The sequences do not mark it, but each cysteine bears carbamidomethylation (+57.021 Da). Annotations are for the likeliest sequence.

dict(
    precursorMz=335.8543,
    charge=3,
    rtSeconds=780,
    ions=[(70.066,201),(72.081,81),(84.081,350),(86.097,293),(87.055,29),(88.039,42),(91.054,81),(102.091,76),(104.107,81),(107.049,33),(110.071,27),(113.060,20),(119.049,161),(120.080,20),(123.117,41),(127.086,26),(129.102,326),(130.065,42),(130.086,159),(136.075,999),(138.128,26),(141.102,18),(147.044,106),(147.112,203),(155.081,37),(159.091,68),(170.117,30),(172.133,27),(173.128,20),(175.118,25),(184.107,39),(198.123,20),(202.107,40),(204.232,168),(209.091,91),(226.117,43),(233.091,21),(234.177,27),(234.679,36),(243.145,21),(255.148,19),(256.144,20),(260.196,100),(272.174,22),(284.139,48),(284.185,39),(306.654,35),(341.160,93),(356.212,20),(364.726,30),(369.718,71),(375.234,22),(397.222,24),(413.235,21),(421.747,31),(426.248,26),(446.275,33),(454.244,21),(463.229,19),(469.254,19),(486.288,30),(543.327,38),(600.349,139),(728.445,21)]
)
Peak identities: 147.112 y1, 260.196 y2, 446.275 y3, 543.327 y4, 600.349 y5, 728.445 y6, 364.726 y6^2, 421.747 y7^2, 463.229 b4, 129.102 y1-H2O, 130.086 y1-NH3, 356.212 y6-NH3^2, 413.235 y7-NH3^2, 127.086 internal GP-CO, 155.081 internal GP, 243.145 internal NK, 256.144 internal PW-CO, 284.139 internal PW, 341.160 internal GPW, 397.222 internal PWL, 454.244 internal GPWL, 469.254 internal KGPW, 70.066 immonium P, 84.081 immonium K-NH3, 86.097 immonium L/I, 87.055 immonium N, 136.075 immonium Y, 159.091 immonium W
Proposed peptides:
1. YNKGPWLK	99%
Modifications: none | Elemental formula: C49H72N12O11 | Intensity explained: 67% | Bonds covered: 7 of 7 | Organism: Mus musculus | Precursor neutral mass: 1004.541 Da | Stretches of unproven order: none

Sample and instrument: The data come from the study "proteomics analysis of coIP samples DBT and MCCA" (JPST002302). The specimen is from Mus musculus. Heart lysates in RIPA buffer immunoprecipitated with anti-DBT, anti-MCCA or IgG on protein G beads; tryptic peptides analysed label-free by nanoLC C18 on Q Exactive HF, positive ESI, data-dependent acquisition. Conditions of this sample: treatment: anti-MCCA antibody pull-down. The peptides result from digestion with trypsin. Note that fragmentation was by HCD.